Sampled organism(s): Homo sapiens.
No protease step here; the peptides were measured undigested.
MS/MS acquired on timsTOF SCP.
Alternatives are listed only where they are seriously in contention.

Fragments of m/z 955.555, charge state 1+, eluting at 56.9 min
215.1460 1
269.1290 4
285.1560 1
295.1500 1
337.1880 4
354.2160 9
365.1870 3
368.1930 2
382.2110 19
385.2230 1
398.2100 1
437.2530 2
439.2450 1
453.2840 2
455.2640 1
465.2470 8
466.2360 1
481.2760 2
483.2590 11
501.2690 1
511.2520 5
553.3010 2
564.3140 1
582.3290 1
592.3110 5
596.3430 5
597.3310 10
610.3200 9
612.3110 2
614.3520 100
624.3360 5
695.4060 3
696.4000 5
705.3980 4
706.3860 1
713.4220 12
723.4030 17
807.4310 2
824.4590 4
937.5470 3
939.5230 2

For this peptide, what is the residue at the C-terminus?
The residue is leucine or isoleucine (L/I).

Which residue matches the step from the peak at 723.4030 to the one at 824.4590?
For a gap of 101.0560, the match is threonine (T), with residue mass 101.0477.

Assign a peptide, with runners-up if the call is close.
EIVPNGITL
Posterior probability: 99%

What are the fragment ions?
614.35 y6 | 713.42 y7 | 553.30 b5 | 610.32 b6 | 723.40 b7 | 824.46 b8 | 596.34 y6-H2O | 597.33 y6-NH3 | 695.41 y7-H2O | 696.40 y7-NH3 | 592.31 b6-H2O | 705.40 b7-H2O | 706.39 b7-NH3 | 807.43 b8-NH3 | 582.33 a6 | 937.55 parent-H2O | 269.13 int. PNG | 285.16 int. NGI | 368.19 int. VPNG | 382.21 int. PNGI | 483.26 int. PNGIT

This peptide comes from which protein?
Heterogeneous nuclear ribonucleoprotein H (HNRNPH1, P31943), residues 135 to 143 (shared; other genes: 2).

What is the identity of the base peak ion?
m/z 614.3520 is identified as y6, representing the last 6 residues (PNGITL), charge 1+.